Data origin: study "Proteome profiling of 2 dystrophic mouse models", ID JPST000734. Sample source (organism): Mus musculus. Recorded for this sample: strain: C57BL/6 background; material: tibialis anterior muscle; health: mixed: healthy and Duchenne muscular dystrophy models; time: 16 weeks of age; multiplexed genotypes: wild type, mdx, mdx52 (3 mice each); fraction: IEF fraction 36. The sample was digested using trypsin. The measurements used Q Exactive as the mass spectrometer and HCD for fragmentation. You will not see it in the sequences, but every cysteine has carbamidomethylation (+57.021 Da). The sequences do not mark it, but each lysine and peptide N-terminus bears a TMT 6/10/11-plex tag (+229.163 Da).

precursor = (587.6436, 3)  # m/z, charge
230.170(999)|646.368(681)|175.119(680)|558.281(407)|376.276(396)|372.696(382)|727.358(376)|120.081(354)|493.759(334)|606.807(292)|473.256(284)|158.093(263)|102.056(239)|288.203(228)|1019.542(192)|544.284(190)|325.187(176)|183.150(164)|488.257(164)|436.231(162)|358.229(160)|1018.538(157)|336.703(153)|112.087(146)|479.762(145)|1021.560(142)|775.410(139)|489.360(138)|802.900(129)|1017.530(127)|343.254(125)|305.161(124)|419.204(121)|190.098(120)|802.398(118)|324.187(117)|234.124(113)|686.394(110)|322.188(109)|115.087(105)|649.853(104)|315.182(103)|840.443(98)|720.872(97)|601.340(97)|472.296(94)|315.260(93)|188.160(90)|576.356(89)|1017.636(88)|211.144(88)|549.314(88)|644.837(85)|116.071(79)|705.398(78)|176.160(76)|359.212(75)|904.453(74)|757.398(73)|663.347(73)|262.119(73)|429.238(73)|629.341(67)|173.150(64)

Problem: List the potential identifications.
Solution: QDRDLEEPINFR 99%

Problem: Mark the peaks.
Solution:
mz,ion
102.056,imm E
112.087,imm R-NH3
120.081,imm F
158.093,y1-NH3
175.119,y1
183.150,int PI-CO
211.144,int PI
230.170,whole tag
234.124,int NF-CO
262.119,int NF
305.161,y2-NH3
315.182,b3(2+)
322.188,y2
325.187,int PIN
358.229,b1
372.696,b4(2+)
419.204,y3-NH3
429.238,b5(2+)
436.231,y3
473.256,b2
493.759,b6(2+)
549.314,y4
558.281,b7(2+)
606.807,b8(2+)
629.341,y5-NH3
644.837,y10(2+)
646.368,y5
663.347,b9(2+)
727.358,b4-NH3
757.398,y6-H2O
775.410,y6
840.443,b5-NH3
904.453,y7
1017.530,y8
1018.538,y8 13C
1019.542,y8 13C2

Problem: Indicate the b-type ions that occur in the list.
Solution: b1, b2, b3, b4, b5, b6, b7, b8 and b9.

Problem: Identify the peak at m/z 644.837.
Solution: The ion y10(2+) gives the peak at m/z 644.837; it corresponds to the last 10 residues (RDLEEPINFR), charge 2+.